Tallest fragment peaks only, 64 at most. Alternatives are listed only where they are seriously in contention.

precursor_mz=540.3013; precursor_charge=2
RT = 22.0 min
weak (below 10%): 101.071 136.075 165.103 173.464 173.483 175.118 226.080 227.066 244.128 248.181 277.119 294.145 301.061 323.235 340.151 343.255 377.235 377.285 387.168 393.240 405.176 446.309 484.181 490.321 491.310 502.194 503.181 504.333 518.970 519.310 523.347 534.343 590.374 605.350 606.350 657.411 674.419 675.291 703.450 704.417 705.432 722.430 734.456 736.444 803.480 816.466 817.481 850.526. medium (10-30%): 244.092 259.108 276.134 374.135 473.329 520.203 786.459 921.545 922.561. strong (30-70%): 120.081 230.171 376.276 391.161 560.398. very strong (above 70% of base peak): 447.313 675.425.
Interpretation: (ac)-SFQDLAK(tmt) 0.99
Error: +1.7 ppm
Backbone bonds with an ion: 5 of 6
Protein: t-SNARE coiled-coil homology domain-containing protein (CHLRE_01g010700v5, A0A2K3E5E3)
Residues: 2-8
Taxon: Chlamydomonas reinhardtii
Measured neutral mass: 1078.588 Da
Peak identities: 376.276 = y1, 447.313 = y2, 560.398 = y3, 675.425 = y4, 803.480 = y5, 277.119 = b2, 405.176 = b3, 520.203 = b4, 657.411 = y4-H2O, 786.459 = y5-NH3, 393.240 = y5-H2O 2+, 259.108 = b2-H2O, 387.168 = b3-H2O, 502.194 = b4-H2O, 503.181 = b4-NH3, 244.092 = internal-QD, 276.134 = internal-FQ, 391.161 = internal-FQD, 101.071 = immonium Q, 120.081 = immonium F, 230.171 = cleaved tag

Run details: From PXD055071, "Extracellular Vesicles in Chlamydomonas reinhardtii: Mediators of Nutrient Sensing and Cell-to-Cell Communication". Species: Chlamydomonas reinhardtii. Sample conditions: material: extracellular vesicles from culture medium. The digestion used trypsin. Instrument = Orbitrap Fusion; fragmentation = HCD.